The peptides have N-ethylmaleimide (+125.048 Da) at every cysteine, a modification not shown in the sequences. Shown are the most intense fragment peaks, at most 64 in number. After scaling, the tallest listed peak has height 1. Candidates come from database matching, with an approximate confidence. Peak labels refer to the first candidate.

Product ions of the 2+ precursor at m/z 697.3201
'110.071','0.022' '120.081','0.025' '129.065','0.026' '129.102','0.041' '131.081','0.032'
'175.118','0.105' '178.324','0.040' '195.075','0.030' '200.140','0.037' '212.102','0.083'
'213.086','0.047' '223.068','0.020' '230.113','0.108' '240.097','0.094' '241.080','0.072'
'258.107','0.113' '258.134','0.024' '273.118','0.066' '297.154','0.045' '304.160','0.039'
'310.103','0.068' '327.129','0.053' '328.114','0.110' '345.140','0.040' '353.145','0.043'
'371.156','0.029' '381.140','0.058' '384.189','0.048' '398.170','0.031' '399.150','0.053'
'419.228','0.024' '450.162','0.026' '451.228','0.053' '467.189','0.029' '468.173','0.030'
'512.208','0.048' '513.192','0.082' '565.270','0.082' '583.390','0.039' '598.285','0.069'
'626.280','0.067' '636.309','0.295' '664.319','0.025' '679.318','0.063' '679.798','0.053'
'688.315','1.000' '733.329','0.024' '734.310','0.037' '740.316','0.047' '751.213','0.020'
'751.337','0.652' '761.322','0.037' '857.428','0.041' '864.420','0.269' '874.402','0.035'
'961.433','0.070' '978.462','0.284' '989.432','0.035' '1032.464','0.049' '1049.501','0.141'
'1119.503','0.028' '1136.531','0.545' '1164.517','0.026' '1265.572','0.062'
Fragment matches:
120.081 → immonium F
175.118 → y1
230.113 → a2
240.097 → b2-H2O
241.080 → b2-NH3
258.107 → b2
273.118 → SAN internal
304.160 → y2
327.129 → b3-H2O
328.114 → b3-NH3
345.140 → b3
398.170 → b4-H2O
399.150 → b4-NH3
451.228 → y3
512.208 → b5-H2O
513.192 → b5-NH3
565.270 → y4
626.280 → b6-NH3
636.309 → y5
688.315 → p-H2O++
733.329 → y6-H2O
734.310 → y6-NH3
740.316 → b7-H2O
751.337 → y6
864.420 → y7
961.433 → y8-NH3
978.462 → y8
1032.464 → y9-NH3
1049.501 → y9
1119.503 → y10-NH3
1136.531 → y10
1265.572 → y11
Matches: {"QESANIDANFER": "very high"}
Elemental formula: C57H88N18O23
Explained intensity: 79%
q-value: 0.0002

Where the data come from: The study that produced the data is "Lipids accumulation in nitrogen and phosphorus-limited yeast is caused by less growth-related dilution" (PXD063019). Species in the dataset: Yarrowia lipolytica and Rhodotorula toruloides. Sample conditions: strain: IFO0880; material: cells; method: label-free data-dependent acquisition, Orbitrap Fusion Lumos. Protease: trypsin. Ions fragmented via HCD.